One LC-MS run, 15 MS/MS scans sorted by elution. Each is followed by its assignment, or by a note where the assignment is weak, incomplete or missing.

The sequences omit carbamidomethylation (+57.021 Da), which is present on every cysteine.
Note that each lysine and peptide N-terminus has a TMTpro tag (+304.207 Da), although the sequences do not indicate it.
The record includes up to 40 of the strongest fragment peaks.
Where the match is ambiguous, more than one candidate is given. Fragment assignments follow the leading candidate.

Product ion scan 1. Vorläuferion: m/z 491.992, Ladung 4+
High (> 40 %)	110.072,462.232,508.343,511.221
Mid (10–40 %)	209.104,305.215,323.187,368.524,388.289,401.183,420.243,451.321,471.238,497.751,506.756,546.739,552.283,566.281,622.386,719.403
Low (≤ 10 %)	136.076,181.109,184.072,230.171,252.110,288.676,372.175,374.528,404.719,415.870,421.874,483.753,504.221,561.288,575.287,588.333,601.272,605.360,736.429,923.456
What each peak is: y1 at 451.321, y2 at 508.343, y3 at 622.386, y4 at 736.429, b1 at 420.243, b2^2 at 288.676, b3^2 at 372.175, b5^2 at 511.221, b6^2 at 546.739, y3-17 at 605.360, y4-17 at 719.403, b3-98^2 at 323.187, b4-98^2 at 404.719, b5-98 at 923.456, b5-98^2 at 462.232, b6-98^2 at 497.751, b7-98^2 at 566.281, AH-28 internal at 181.109, AH internal at 209.104, HN internal at 252.110, imm. H at 110.072, imm. Y at 136.076, cleaved tag at 305.215
Rank 1: DRS(ph)YDAHNNGK
Conf.: 0.99
Bonds covered: 9 of 10
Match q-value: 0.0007

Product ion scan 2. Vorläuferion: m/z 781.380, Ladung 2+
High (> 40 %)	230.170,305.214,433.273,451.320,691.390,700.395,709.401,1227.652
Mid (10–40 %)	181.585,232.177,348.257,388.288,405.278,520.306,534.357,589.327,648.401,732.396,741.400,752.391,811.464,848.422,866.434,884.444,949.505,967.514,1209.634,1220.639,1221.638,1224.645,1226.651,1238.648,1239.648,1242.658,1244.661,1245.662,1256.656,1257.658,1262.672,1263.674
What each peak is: y1 at 451.320, b1 at 433.273, b2 at 520.306, y2-64 at 534.357, y3-64 at 648.401, y4-64 at 811.464, b3-98 at 589.327, b4-98 at 752.391, b5-98 at 866.434, a1 at 405.278, prec-98^2 at 732.396, cleaved tag at 305.214
Rank 1: QSS(ph)YNM(ox)K
Conf.: 0.98
Bonds covered: 3 of 6
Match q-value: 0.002

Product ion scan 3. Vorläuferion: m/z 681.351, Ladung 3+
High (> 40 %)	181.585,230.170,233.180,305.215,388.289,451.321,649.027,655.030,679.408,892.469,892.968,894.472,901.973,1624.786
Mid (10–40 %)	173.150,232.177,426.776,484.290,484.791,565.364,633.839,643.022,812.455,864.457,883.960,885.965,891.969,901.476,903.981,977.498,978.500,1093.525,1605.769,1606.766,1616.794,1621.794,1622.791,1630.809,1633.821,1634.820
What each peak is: y1 at 451.321, y2 at 565.364, y3 at 679.408, b2^2 at 426.776, b3^2 at 484.290, y6-98 at 977.498, cleaved tag at 305.215, b3^2+i at 484.791, y6-98+i at 978.500
Rank 1: KDDNS(ph)DNNK
Conf.: 0.90
Bonds covered: 5 of 8
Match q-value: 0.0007

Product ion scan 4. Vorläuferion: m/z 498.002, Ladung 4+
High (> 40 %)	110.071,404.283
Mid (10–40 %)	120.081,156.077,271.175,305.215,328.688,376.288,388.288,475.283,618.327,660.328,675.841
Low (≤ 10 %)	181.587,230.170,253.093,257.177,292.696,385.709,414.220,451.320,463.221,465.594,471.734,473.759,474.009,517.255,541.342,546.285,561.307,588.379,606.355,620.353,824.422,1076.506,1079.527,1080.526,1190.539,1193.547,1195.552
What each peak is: y1 at 451.320, b1 at 404.283, b2 at 541.342, b2^2 at 271.175, b3^2 at 328.688, b4^2 at 385.709, b5^2 at 414.220, b6^2 at 471.734, y5-98^2 at 475.283, y7-98^2 at 561.307, y8-98^2 at 618.327, y9-98^2 at 675.841, b6-17^2 at 463.221, a1 at 376.288, HD internal at 253.093, imm. H at 110.071, cleaved tag at 305.215
Rank 1: VHDNGDCLS(ph)RK
Conf.: 0.99
Bonds covered: 7 of 10
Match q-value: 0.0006

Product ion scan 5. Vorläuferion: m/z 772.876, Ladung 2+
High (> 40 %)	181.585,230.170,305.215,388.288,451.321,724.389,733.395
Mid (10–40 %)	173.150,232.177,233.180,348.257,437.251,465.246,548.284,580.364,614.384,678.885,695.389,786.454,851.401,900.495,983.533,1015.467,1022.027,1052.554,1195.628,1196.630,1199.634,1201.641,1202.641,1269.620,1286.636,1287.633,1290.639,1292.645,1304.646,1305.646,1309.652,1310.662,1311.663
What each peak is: y1 at 451.321, y2 at 614.384, b1 at 465.246, b2-98 at 548.284, a1 at 437.251, cleaved tag at 305.215
Rank 1: CT(ph)NGNYK
Conf.: 0.80
Other contenders: CTNGNY(ph)K (0.10)
The peaks do not settle the modification site.

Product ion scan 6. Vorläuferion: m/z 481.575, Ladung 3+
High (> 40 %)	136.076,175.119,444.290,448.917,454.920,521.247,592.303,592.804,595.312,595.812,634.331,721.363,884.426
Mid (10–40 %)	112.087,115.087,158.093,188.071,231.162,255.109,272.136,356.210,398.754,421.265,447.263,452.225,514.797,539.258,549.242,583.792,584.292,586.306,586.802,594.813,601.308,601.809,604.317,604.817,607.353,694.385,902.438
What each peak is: y1 at 175.119, y3 at 452.225, b1^2 at 231.162, b3^2 at 356.210, y1-17 at 158.093, y2-17 at 272.136, y4-98 at 521.247, y5-98 at 634.331, y6-98 at 721.363, y7-98 at 884.426, b2-17 at 607.353, b3-17 at 694.385, b5-98^2 at 447.263, prec-98^3 at 448.917, imm. R-17 at 112.087, imm. Y at 136.076
Rank 1: RYSIS(ph)YNR
Conf.: 0.99
Bonds covered: 4 of 7

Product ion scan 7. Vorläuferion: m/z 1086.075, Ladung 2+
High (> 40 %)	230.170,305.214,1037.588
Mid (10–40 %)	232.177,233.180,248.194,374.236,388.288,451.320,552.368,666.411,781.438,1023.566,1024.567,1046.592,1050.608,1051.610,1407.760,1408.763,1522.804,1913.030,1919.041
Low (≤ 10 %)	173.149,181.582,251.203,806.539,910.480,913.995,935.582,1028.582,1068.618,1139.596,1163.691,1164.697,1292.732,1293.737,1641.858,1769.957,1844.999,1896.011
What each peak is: y1 at 451.320, y2 at 552.368, y3 at 666.411, y4 at 781.438, y5 at 910.480, y6 at 1023.566, b2-98 at 806.539, b3-98 at 935.582, b4-98 at 1050.608, b5-98 at 1163.691, b6-98 at 1292.732, b7-98 at 1407.760, cleaved tag at 305.214, b4-98+i at 1051.610, b5-98+i at 1164.697, b6-98+i at 1293.737
Rank 1: S(ph)KEDIEDNTK
Conf.: 0.99
Bonds covered: 6 of 9
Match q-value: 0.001

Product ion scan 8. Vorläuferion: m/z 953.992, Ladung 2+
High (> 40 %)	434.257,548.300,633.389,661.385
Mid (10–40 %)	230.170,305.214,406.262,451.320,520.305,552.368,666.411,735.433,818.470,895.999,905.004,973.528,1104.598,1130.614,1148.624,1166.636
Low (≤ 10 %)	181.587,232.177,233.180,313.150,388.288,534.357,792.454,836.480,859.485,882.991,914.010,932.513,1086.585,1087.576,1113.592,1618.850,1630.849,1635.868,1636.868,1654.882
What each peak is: y1 at 451.320, y2 at 552.368, y3 at 666.411, b1 at 434.257, b2 at 548.300, b3 at 661.385, b5 at 859.485, b6 at 973.528, y2-18 at 534.357, y4-98 at 735.433, y5-98 at 836.480, y8-98 at 1148.624, a1 at 406.262, a2 at 520.305, a3 at 633.389, prec-98^2 at 905.004, PTN internal at 313.150, cleaved tag at 305.214
Rank 1: ENLPTNTS(ph)NTK
Conf.: 0.98
Bonds covered: 8 of 10
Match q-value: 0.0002

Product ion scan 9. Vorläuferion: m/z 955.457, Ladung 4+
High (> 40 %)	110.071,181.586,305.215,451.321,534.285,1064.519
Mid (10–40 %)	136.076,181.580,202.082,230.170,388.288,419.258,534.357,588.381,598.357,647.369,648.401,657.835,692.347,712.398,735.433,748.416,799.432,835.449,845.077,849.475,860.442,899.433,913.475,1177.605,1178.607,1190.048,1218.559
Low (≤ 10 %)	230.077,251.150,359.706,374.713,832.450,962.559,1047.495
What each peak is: y1 at 451.321, y2 at 598.357, y3 at 712.398, y4 at 799.432, y5 at 913.475, b1 at 419.258, b2 at 534.285, b3 at 647.369, b4 at 748.416, b5 at 835.449, b7 at 1064.519, b8 at 1177.605, b9^2 at 657.835, y2-64 at 534.357, y3-64 at 648.401, y4-64 at 735.433, y5-64 at 849.475, y6-64 at 962.559, b7-17 at 1047.495, b10-98^2 at 692.347, SN internal at 202.082, ND internal at 230.077, IH internal at 251.150, imm. H at 110.071, imm. Y at 136.076, cleaved tag at 305.215, b8+i at 1178.607
Rank 1: NDITSNDIHS(ph)QKDDNEDYINSNM(ox)K
Conf.: 0.95
Bonds covered: 13 of 23
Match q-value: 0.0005

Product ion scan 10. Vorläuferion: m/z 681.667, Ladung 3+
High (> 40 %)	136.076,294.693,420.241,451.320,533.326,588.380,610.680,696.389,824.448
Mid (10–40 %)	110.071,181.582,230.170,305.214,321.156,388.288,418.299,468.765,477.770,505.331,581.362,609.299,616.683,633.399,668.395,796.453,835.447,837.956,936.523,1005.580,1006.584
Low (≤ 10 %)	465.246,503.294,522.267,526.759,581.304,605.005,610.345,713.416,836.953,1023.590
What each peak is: y1 at 451.320, y2 at 588.380, y2^2 at 294.693, b1 at 420.241, b2 at 533.326, b3 at 696.389, b4 at 824.448, a2 at 505.331, a3 at 668.395, a4 at 796.453, imm. H at 110.071, imm. Y at 136.076, cleaved tag at 305.214
Rank 1: DIYQPSS(ph)S(ph)LHK
Conf.: 0.35
Other contenders: DIYQPS(ph)S(ph)SLHK (0.35); DIYQPS(ph)SS(ph)LHK (0.25)
The peaks do not settle the modification site.

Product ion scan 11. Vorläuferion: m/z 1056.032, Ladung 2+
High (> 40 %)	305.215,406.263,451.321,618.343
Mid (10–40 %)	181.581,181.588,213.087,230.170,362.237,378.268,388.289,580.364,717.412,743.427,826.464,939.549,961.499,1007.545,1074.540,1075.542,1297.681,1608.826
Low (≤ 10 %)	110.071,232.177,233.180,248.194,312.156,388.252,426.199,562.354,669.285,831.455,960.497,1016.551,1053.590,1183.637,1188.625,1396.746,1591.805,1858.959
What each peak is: y1 at 451.321, y2 at 580.364, y3 at 743.427, b1 at 406.263, b3 at 618.343, b4 at 717.412, b5 at 831.455, b6 at 960.497, b7 at 1074.540, y2-18 at 562.354, y4-98 at 826.464, y5-98 at 939.549, y6-98 at 1053.590, a1 at 378.268, PD internal at 213.087, PDV internal at 312.156, PDVN internal at 426.199, PDVNEN internal at 669.285, cleaved tag at 305.215, b7+i at 1075.542
Rank 1: TPDVNENIT(ph)YEK
Conf.: 0.99
Bonds covered: 9 of 11
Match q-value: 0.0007

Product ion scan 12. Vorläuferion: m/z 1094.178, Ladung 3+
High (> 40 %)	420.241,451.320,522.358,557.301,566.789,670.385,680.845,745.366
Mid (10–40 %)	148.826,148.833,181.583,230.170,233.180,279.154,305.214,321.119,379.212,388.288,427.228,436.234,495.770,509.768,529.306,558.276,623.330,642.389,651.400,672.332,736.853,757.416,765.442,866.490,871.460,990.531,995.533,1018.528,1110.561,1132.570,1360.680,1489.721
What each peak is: y1 at 451.320, y2 at 522.358, y3 at 651.400, y4 at 765.442, y5 at 866.490, y6 at 995.533, y7 at 1110.561, b1 at 420.241, b2 at 557.301, b2^2 at 279.154, b3 at 670.385, b4 at 757.416, b4^2 at 379.212, b5 at 871.460, b5^2 at 436.234, b6 at 1018.528, b6^2 at 509.768, b7 at 1132.570, b7^2 at 566.789, b8^2 at 623.330, b9 at 1360.680, b9^2 at 680.845, b10 at 1489.721, b10^2 at 745.366, b5-18^2 at 427.228, b7-17^2 at 558.276, b9-17^2 at 672.332, b10-17^2 at 736.853, a2 at 529.306, a3 at 642.389, a6 at 990.531, cleaved tag at 305.214
Rank 1: DHISNFNLDEVESS(ph)AQDETNEAK
Conf.: 0.50
Other contenders: DHISNFNLDEVES(ph)SAQDETNEAK (0.50)
The peaks do not settle the modification site.

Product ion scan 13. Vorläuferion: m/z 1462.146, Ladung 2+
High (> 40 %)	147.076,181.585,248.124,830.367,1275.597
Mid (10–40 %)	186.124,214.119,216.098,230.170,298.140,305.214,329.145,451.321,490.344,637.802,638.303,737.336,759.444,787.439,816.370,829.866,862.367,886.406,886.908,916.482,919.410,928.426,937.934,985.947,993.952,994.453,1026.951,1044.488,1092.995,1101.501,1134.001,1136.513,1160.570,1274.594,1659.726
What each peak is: y1 at 147.076, y2 at 248.124, b4-64 at 787.439, b5-64 at 916.482, b8-64 at 1274.594, b12-17^2 at 862.367, cleaved tag at 305.214, b8-64+i at 1275.597
Rank 1: M(ox)RNEENEDSEGELTNVDS(ph)IITQ
Conf.: 0.30
Other contenders: M(ox)RNEENEDSEGELT(ph)NVDSIITQ (0.15); M(ox)RNEENEDS(ph)EGELTNVDSIITQ (0.15); something else (0.40)
The peaks do not settle the modification site.

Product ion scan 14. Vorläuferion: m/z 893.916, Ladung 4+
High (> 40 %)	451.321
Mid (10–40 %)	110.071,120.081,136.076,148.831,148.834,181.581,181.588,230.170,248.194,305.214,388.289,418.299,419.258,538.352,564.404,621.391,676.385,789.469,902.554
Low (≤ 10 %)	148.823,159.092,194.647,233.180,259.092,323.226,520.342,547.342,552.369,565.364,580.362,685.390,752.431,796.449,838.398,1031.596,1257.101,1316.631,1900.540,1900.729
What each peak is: y1 at 451.321, y2 at 538.352, y3 at 685.390, b1 at 418.299, b2 at 547.342, b3 at 676.385, b4 at 789.469, b5 at 902.554, b6 at 1031.596, y2-18 at 520.342, y3-64 at 621.391, y4-64 at 752.431, EE internal at 259.092, imm. H at 110.071, imm. F at 120.081, cleaved tag at 305.214
Rank 1: LEEIIEENES(ph)HTERTEGDNFMM(ox)SK
Conf.: 0.45
Other contenders: LEEIIEENESHTERT(ph)EGDNFMM(ox)SK (0.20); LEEIIEENESHT(ph)ERTEGDNFMM(ox)SK (0.20); something else (0.15)
The peaks do not settle the modification site.

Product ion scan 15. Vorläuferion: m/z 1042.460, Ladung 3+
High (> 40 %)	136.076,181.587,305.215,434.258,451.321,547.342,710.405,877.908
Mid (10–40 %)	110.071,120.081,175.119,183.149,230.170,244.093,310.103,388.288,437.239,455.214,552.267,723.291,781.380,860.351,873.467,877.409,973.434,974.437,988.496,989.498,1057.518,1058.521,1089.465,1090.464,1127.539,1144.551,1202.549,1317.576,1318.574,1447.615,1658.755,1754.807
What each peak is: y1 at 175.119, y5 at 723.291, y6 at 860.351, y7 at 973.434, b1 at 434.258, b2 at 547.342, b3 at 710.405, b4 at 873.467, b5 at 988.496, b6-98 at 1057.518, b7-98 at 1144.551, PPIE internal at 437.239, PIED internal at 455.214, PPIED internal at 552.267, imm. H at 110.071, imm. Y at 136.076, cleaved tag at 305.215, b5+i at 989.498, b6-98+i at 1058.521
Rank 1: EIYYDS(ph)SMPPIEDIDIHCEVCR
Conf.: 0.65
Other contenders: EIYYDSS(ph)MPPIEDIDIHCEVCR (0.30)
The peaks do not settle the modification site.

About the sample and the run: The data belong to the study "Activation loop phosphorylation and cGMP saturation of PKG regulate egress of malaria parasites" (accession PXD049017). The sample was prepared from Plasmodium falciparum 3D7. Experimental condition: strain: 3D7; material: schizonts; treatment: compound 2 for 2 h then washout for 15 min; extract: phosphopeptides (SMOAC TiO2 and Fe-NTA), high pH reversed-phase fraction; tmt mix: PKG-GFP control, pkg T695A and pkg T695E lines (rapamycin treated), 3 biological x 2 technical replicates; fraction: 4. The digest was prepared with trypsin. Setup: Orbitrap Eclipse, HCD.